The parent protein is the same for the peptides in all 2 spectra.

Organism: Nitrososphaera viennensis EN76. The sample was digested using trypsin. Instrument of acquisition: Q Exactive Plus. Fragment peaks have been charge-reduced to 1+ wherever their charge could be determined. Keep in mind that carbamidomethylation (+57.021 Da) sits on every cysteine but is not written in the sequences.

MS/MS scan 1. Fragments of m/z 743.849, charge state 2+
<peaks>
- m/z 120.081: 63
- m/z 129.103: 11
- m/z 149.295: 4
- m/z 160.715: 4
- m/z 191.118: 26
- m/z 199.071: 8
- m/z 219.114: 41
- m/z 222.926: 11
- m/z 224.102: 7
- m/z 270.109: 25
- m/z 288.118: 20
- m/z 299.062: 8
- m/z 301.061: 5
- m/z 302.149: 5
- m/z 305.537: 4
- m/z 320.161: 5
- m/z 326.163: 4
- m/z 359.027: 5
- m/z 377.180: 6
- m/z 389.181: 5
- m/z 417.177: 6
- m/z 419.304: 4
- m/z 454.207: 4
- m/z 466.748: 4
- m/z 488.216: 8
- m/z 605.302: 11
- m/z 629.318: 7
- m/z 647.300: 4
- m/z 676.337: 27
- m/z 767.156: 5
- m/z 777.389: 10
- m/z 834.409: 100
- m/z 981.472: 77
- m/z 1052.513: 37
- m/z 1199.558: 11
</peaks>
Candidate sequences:
1. ESAFAFGTASTGNAR	near certain, 99%
Peak labels: imm. F 120.081; internal AF-CO 191.118; b2-H2O+ 199.071; internal AF 219.114; b3-H2O+ 270.109; b3+ 288.118; internal SAFA 377.180; b4-H2O+ 417.177; b5-H2O+ 488.216; y6+ 605.302; y7+ 676.337; y8+ 777.389; y9+ 834.409; y10+ 981.472; y11+ 1052.513

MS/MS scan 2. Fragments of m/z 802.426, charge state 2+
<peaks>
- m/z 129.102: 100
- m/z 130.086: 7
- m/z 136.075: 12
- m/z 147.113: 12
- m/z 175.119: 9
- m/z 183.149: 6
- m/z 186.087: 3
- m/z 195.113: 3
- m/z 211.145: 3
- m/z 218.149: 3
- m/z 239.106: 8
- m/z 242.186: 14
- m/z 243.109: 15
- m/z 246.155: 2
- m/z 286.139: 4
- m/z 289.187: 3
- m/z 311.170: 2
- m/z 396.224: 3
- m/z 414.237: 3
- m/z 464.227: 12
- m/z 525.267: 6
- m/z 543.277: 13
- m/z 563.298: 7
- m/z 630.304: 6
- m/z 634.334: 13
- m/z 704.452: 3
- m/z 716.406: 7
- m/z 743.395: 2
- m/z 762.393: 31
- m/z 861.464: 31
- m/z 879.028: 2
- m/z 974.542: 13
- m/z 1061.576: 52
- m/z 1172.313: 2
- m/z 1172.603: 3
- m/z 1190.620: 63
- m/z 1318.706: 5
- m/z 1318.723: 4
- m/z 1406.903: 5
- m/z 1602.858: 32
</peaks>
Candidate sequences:
1. GDLKESLVQAVSMAR	near certain, 99%
Peak labels: y1+ 175.119; internal LK 242.186; y2+ 246.155; b3+ 286.139; b4-H2O+ 396.224; b4+ 414.237; y4+ 464.227; b5-H2O+ 525.267; b5+ 543.277; y5+ 563.298; b6+ 630.304; y6+ 634.334; y13++ 716.406; b7+ 743.395; y7+ 762.393; y8+ 861.464; y9+ 974.542; y10+ 1061.576; y11-H2O+ 1172.603; y11+ 1190.620; y12+ 1318.723

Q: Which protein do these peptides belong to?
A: Putative protease TldD (NVIE_011720, A0A060HJI6).

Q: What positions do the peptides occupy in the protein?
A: GDLKESLVQAVSMAR (71-85), ESAFAFGTASTGNAR (324-338).

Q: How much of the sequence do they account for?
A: 6% coverage, from 30 of 465 residues.